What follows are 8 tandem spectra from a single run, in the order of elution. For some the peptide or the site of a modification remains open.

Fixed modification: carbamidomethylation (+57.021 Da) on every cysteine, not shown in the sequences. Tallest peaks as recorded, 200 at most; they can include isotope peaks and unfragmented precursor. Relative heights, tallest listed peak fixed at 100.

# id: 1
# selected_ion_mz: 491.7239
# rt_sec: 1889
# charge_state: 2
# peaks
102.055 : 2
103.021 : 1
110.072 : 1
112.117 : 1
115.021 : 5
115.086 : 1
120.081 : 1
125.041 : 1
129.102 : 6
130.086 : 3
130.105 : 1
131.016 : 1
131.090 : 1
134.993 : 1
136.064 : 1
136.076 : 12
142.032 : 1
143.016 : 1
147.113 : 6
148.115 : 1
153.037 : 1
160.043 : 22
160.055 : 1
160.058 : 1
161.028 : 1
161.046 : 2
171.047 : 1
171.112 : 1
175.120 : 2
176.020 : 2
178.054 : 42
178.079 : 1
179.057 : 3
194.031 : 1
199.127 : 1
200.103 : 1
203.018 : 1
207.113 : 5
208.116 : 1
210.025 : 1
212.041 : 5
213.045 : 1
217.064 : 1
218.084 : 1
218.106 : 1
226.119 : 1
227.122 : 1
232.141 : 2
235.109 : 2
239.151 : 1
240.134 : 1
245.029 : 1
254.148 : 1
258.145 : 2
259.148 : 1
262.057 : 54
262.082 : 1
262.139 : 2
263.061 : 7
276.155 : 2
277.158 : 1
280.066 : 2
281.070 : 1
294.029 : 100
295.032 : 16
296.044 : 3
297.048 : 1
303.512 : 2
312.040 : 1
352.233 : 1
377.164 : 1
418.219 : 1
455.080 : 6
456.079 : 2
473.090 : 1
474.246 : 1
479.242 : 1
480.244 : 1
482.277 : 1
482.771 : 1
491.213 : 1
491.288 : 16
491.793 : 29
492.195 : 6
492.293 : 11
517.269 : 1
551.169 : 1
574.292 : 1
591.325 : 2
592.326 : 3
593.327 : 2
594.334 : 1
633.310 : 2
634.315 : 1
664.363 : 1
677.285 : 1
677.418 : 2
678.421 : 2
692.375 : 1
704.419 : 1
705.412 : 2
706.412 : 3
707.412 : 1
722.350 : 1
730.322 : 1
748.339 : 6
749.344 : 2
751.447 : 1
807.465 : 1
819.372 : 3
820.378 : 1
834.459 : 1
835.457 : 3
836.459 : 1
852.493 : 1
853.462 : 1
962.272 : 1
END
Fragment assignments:
m/z 136.076: imm(Y)
m/z 175.120: y1
m/z 207.113: a2
m/z 208.116: a2 isotope
m/z 235.109: b2
m/z 418.219: y3
m/z 633.310: y5
m/z 634.315: y5 isotope
m/z 730.322: y6-H2O
m/z 748.339: y6
m/z 749.344: y6 isotope
m/z 819.372: y7
m/z 820.378: y7 isotope
Ranking:
- YADSQGWR	favoured

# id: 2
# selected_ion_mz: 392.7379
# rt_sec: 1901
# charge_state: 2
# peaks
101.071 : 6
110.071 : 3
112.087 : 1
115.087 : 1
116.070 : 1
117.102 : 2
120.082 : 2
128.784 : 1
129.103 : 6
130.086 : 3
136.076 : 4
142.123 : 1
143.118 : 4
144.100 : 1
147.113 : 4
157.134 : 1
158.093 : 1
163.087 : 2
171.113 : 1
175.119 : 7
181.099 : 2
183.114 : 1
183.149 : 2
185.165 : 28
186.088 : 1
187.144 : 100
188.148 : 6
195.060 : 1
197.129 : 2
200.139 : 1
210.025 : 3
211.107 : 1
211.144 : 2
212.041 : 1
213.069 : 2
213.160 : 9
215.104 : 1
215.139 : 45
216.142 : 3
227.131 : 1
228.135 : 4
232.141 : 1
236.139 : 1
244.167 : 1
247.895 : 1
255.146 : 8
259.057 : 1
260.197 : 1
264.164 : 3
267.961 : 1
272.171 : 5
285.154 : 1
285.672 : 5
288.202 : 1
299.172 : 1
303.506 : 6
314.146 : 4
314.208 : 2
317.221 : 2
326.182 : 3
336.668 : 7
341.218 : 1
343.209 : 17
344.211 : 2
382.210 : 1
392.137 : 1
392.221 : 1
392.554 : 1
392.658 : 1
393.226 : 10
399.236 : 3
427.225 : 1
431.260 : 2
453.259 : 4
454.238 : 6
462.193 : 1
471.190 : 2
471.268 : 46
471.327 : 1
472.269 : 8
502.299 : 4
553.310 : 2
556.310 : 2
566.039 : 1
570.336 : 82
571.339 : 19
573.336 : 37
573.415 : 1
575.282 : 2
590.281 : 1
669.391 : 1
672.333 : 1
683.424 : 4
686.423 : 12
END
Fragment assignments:
m/z 101.071: imm(Q)
m/z 112.087: imm(R-NH3)
m/z 158.093: y1-NH3
m/z 175.119: y1
m/z 187.144: a2
m/z 188.148: a2 isotope
m/z 197.129: b2-H2O
m/z 200.139: internal-VQ-CO
m/z 215.139: b2
m/z 216.142: b2 isotope
m/z 228.135: internal-VQ
m/z 236.139: y4^2+
m/z 255.146: y2-NH3
m/z 272.171: y2
m/z 285.672: y5^2+
m/z 299.172: internal-VQA
m/z 314.208: b3
m/z 326.182: y3-NH3
m/z 343.209: y3
m/z 344.211: y3 isotope
m/z 453.259: y4-H2O
m/z 454.238: y4-NH3
m/z 471.268: y4
m/z 472.269: y4 isotope
m/z 553.310: y5-NH3
m/z 570.336: y5
m/z 571.339: y5 isotope
Ranking:
- LTVQAPR	favoured

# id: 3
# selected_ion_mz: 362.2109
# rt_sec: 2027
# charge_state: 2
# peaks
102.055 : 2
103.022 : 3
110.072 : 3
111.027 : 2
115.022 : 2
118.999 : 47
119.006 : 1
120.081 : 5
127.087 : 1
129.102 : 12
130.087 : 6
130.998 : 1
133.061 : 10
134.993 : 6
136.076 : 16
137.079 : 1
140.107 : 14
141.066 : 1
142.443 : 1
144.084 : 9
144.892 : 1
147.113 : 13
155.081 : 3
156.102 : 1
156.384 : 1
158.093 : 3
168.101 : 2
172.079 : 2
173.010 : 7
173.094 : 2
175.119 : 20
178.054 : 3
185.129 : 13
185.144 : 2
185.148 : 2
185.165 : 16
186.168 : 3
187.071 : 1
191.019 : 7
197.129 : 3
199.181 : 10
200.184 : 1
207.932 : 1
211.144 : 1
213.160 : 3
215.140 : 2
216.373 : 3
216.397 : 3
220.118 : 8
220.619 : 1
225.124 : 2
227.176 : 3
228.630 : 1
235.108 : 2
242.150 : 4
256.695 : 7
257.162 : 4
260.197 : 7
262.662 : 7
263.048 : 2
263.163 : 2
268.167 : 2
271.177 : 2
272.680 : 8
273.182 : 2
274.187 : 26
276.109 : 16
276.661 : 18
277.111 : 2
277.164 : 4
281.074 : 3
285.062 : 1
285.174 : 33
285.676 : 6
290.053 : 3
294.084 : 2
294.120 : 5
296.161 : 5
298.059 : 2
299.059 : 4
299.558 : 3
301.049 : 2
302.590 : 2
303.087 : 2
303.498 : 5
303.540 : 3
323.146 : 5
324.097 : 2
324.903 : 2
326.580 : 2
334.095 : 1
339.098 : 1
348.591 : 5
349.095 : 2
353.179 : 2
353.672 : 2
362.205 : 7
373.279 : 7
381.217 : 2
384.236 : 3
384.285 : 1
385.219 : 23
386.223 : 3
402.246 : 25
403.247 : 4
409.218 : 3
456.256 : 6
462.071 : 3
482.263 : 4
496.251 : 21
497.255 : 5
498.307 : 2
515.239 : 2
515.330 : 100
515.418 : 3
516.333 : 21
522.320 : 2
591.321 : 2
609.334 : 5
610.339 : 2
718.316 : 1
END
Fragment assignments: none
Ranking: no confident match

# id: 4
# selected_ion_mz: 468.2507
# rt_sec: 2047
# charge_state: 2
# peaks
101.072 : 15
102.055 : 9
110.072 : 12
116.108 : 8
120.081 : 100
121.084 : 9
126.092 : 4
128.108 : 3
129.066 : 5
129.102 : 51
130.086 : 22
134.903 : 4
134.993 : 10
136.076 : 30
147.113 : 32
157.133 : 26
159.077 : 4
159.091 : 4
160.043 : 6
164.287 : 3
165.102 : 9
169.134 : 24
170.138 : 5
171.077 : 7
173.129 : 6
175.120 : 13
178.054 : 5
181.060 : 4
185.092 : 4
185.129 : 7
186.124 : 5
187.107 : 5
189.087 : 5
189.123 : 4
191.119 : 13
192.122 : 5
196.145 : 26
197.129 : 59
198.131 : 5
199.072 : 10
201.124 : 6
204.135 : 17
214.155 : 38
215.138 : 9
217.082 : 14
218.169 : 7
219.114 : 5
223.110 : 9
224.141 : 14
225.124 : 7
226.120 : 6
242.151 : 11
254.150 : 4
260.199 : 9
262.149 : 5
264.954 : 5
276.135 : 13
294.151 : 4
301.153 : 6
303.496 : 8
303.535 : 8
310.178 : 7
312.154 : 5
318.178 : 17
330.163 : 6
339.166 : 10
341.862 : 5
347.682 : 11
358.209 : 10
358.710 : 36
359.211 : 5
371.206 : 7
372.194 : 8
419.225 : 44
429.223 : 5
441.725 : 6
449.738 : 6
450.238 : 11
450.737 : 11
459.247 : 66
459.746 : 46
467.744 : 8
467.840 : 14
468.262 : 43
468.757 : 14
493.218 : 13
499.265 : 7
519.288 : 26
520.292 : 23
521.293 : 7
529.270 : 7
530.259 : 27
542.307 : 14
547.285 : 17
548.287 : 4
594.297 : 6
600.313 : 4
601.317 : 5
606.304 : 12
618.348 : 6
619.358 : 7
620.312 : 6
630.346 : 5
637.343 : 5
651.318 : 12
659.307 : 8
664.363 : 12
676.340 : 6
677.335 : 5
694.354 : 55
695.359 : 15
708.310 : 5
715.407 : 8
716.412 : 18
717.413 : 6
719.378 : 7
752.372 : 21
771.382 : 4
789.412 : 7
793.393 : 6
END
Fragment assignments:
m/z 101.072: a1
m/z 120.081: imm(F)
m/z 121.084: imm(F) isotope
m/z 129.102: y1-H2O
m/z 130.086: y1-NH3
m/z 147.113: y1
m/z 186.124: y2-H2O
m/z 187.107: y2-NH3
m/z 204.135: y2
m/z 214.155: a2
m/z 224.141: b2-H2O
m/z 225.124: b2-NH3
m/z 242.151: b2
m/z 276.135: internal-FQ
m/z 301.153: y3-NH3
m/z 318.178: y3
m/z 339.166: y6-NH3^2+
m/z 347.682: y6^2+
m/z 371.206: b3-H2O
m/z 372.194: b3-NH3
m/z 419.225: y4
m/z 459.247: precursor-H2O^2+
m/z 459.746: precursor-H2O^2+ isotope
m/z 499.265: b4-H2O
m/z 529.270: y5-H2O
m/z 530.259: y5-NH3
m/z 547.285: y5
m/z 548.287: y5 isotope
m/z 600.313: b5-H2O
m/z 676.340: y6-H2O
m/z 694.354: y6
m/z 695.359: y6 isotope
m/z 771.382: b7-H2O
Ranking:
- QLFQTNGK	secure
Mods: none | Matched intensity: 44% | Bonds covered: 6 of 7 | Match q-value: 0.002

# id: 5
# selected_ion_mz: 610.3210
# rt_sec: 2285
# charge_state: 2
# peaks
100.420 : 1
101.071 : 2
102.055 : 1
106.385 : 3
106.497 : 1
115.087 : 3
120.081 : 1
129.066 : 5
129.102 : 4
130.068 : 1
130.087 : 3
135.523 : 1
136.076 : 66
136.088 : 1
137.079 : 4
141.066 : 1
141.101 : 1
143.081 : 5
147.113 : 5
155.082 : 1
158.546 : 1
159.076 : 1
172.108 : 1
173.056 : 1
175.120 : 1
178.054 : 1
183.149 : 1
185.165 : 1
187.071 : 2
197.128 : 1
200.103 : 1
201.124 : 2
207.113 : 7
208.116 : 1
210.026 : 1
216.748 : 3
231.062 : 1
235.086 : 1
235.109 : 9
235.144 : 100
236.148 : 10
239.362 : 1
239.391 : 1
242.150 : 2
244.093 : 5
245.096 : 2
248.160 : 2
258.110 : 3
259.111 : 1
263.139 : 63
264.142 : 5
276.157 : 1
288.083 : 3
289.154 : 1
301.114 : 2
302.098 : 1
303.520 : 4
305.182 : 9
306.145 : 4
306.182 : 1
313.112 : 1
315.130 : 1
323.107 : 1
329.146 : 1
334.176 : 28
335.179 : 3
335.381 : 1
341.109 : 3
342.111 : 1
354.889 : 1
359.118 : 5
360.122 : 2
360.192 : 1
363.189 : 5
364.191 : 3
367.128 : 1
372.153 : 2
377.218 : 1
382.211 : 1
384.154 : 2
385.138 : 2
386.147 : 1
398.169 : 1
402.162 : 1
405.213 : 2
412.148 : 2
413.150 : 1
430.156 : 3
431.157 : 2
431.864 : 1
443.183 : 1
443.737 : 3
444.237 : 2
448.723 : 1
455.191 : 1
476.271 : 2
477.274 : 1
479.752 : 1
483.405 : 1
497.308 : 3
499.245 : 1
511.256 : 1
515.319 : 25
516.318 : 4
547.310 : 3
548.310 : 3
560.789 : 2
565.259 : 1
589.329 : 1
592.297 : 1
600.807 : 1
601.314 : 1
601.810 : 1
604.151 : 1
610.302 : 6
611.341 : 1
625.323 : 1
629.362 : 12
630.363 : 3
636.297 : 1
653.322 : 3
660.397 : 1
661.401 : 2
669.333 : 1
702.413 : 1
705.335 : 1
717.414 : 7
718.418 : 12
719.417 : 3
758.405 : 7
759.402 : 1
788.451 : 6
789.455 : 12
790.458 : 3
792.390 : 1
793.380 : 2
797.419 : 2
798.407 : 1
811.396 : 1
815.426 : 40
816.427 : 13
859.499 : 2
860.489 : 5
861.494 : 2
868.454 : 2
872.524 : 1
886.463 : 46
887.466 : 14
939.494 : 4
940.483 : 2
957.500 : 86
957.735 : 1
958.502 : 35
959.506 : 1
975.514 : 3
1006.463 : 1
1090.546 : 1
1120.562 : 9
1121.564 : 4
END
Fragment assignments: none
Ranking: none found
Seems to contain ions of: AGDDAAGLAISEK/2 at m/z 609.30, with b2 129.066, y1 147.113, b3 244.093, y2 276.157, b4 359.118, y3 363.189, b5 430.156, y4 476.271, y5 547.310, y6 660.397, y7 717.414, y8 788.451

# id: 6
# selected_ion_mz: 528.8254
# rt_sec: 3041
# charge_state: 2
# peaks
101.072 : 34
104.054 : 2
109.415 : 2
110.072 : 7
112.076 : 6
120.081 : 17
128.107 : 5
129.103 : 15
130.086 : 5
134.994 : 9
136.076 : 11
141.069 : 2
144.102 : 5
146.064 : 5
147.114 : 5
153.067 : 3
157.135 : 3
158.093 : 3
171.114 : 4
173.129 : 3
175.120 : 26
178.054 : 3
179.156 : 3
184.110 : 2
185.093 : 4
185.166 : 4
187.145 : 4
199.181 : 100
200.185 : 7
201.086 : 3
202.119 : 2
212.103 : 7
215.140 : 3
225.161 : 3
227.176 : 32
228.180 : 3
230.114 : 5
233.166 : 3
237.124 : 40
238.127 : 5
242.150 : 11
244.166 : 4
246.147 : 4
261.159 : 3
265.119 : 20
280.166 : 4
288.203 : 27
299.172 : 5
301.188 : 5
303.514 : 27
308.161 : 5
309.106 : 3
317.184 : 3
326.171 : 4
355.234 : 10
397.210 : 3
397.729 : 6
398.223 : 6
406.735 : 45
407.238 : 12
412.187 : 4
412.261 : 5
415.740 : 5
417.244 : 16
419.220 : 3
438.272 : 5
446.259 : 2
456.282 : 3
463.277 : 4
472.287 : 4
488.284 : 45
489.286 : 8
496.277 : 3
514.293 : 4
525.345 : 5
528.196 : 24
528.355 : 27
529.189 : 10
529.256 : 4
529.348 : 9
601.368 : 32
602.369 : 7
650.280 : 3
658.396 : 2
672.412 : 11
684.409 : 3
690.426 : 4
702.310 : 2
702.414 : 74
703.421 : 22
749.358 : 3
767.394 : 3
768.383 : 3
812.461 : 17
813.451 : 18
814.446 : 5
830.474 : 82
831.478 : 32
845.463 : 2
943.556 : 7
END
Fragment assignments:
m/z 101.072: imm(Q)
m/z 129.103: y1-H2O
m/z 130.086: y1-NH3
m/z 147.114: y1
m/z 199.181: a2
m/z 200.185: a2 isotope
m/z 202.119: internal-QT-CO
m/z 212.103: internal-QT-H2O
m/z 227.176: b2
m/z 228.180: b2 isotope
m/z 230.114: internal-QT
m/z 242.150: internal-IQ
m/z 244.166: y4^2+
m/z 301.188: y5^2+
m/z 355.234: b3
m/z 406.735: y7-H2O^2+
m/z 407.238: y7-H2O^2+ isotope
m/z 415.740: y7^2+
m/z 438.272: b4-H2O
m/z 456.282: b4
m/z 463.277: y8-H2O^2+
m/z 472.287: y8^2+
m/z 601.368: y5
m/z 602.369: y5 isotope
m/z 684.409: y6-H2O
m/z 702.414: y6
m/z 703.421: y6 isotope
m/z 812.461: y7-H2O
m/z 813.451: y7-NH3
m/z 830.474: y7
m/z 831.478: y7 isotope
m/z 943.556: y8
Ranking:
- IIQTNLQVK	probable
Mods: none | Matched intensity: 54% | Bonds covered: 6 of 8 | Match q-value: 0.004

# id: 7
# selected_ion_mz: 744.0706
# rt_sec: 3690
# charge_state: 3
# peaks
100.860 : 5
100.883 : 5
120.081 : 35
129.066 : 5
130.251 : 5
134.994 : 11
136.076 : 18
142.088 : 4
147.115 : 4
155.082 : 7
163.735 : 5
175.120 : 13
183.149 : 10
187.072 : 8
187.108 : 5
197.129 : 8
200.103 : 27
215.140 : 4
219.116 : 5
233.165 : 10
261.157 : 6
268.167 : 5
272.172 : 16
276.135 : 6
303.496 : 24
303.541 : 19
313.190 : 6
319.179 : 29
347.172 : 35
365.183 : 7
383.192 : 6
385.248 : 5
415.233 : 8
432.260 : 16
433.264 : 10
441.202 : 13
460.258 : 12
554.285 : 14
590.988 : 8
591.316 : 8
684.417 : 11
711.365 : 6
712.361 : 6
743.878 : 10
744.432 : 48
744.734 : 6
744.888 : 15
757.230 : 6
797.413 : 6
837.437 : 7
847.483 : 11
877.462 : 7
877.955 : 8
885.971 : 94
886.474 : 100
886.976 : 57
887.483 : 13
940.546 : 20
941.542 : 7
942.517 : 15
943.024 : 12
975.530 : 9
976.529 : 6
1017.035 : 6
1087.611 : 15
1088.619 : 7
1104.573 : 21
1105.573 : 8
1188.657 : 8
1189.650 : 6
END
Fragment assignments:
m/z 120.081: imm(F)
m/z 129.066: b2
m/z 136.076: imm(Y)
m/z 155.082: internal-GP
m/z 175.120: y1
m/z 200.103: b3
m/z 276.135: internal-GAF
m/z 319.179: a4
m/z 347.172: b4
m/z 432.260: a5
m/z 433.264: a5 isotope
m/z 441.202: internal-PLDD
m/z 460.258: b5
m/z 554.285: internal-PLDDL
m/z 684.417: y6
m/z 837.437: y14^2+
m/z 847.483: y7
m/z 877.462: y15-NH3^2+
m/z 885.971: y15^2+
m/z 886.474: y15^2+ isotope
m/z 886.976: y15^2+ 2nd isotope
m/z 887.483: y15^2+ 3rd isotope
m/z 942.517: y16^2+
m/z 943.024: y16^2+ isotope
m/z 975.530: y8
m/z 976.529: y8 isotope
m/z 1104.573: y9
m/z 1105.573: y9 isotope
Ranking:
- AGAFIPLDDLIEQYGPNIKR	secure
Mods: none | Matched intensity: 61% | Bonds covered: 10 of 19 | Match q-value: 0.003

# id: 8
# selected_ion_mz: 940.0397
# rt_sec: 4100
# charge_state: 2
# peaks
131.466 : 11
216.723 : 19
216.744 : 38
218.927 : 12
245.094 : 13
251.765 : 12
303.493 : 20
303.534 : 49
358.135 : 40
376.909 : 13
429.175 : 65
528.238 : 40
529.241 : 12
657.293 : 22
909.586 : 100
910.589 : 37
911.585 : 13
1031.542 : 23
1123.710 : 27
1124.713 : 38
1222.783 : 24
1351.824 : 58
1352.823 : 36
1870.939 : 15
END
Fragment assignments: none
Ranking: unidentified

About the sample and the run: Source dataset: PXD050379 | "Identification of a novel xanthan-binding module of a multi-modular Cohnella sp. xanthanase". The sample originates from Cohnella sp. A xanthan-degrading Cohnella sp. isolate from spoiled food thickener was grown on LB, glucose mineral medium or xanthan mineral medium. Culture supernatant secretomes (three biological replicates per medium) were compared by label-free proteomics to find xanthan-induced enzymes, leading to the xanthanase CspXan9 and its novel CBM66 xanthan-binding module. The peptides come from proteins digested with trypsin. The instrument was Q Exactive HF, and the fragmentation method was HCD.